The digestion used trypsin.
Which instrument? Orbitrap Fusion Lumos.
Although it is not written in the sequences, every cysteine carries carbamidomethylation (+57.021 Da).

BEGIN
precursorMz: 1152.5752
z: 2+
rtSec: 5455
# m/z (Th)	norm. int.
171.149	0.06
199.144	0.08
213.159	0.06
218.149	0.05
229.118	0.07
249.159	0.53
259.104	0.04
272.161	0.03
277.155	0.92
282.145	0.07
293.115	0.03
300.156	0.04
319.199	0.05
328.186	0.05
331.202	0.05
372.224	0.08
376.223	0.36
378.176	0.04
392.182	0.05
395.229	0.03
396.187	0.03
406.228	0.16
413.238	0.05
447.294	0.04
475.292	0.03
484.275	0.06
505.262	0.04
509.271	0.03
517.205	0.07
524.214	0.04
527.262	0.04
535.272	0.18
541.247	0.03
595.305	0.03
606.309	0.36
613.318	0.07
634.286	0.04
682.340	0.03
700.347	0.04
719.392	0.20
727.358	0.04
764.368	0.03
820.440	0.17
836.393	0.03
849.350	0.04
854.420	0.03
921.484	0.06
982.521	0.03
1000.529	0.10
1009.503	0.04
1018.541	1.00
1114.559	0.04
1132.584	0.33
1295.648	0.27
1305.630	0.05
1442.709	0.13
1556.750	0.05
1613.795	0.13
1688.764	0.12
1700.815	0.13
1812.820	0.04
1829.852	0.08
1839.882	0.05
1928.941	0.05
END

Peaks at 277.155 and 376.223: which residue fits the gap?
Gap of 99.068 observed, consistent with residue mass 99.068 for valine (V).

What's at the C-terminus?
Lysine, symbol K.

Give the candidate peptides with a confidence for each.
YLVVESGNFYNPTTLAESTAK
Estimated confidence: 0.99
Alternative assignments: none close

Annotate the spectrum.
y(2)	218.149
y(3)	319.199
y(4)	406.228
y(5)	535.272
y(6)	606.309
y(7)	719.392
y(8)	820.440
y(9)	921.484
y(10)	1018.541
y(11)	1132.584
y(12)	1295.648
y(13)	1442.709
y(14)	1556.750
y(15)	1613.795
y(16)	1700.815
y(17)	1829.852
y(18)	1928.941
b(2)	277.155
b(3)	376.223
b(4)	475.292
b(9)	1009.503
y(10)-H2O	1000.529
y(17)-NH3	1812.820
a(2)	249.159
a(4)	447.294
int VV-CO	171.149
int VV	199.144
int LV	213.159
int VE	229.118
int SGN	259.104
int PTT-H2O	282.145
int PTT	300.156
int VVE	328.186
int PTTL	413.238
int PTTLA	484.275
int PTTLAE	613.318

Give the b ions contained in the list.
b2, b3, b4 and b9.